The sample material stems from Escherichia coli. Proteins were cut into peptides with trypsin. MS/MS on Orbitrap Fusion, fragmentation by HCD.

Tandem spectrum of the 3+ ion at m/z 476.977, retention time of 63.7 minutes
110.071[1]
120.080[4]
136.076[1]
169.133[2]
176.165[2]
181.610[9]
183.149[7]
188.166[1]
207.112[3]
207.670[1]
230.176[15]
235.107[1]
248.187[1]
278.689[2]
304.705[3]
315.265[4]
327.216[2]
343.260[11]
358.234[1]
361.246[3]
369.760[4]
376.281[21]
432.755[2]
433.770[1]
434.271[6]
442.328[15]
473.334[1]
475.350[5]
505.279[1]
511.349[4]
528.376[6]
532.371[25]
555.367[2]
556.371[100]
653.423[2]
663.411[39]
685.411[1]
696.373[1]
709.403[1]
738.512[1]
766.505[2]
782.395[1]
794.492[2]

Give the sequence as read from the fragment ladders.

The precursor's neutral mass is 1427.909 Da, given m/z 476.977 and charge 3+.

Here is the y series, read from the C-terminus and starting from water plus a proton (19.018):
y1 376.281: +357.263 = K(+229.16)
y2 475.350: +99.069 = V
y3 532.371: +57.021 = G
y4 663.411: +131.040 = M
Subtracting the last y ion from MH+: 765.51 = an unresolved gap

For the b series, read from the N-terminus and start from a proton (1.007):
b1 343.260: +342.253 = L/I with the terminal +229.16
b2 442.328: +99.068 = V
b3 556.371: +114.043 = N
b4 653.423: +97.052 = P
b5 766.505: +113.082 = L/I

So the match is (+229.16)-IVNPIMGVK(+229.16), and its mass works out to 1427.894 Da. The mass differences alone cannot distinguish L from I.

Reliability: near certain
Matched peaks:
  376.281 y1
  475.350 y2
  532.371 y3
  663.411 y4
  343.260 b1
  442.328 b2
  556.371 b3
  653.423 b4
  766.505 b5
  315.265 a1
  528.376 a3
  738.512 a5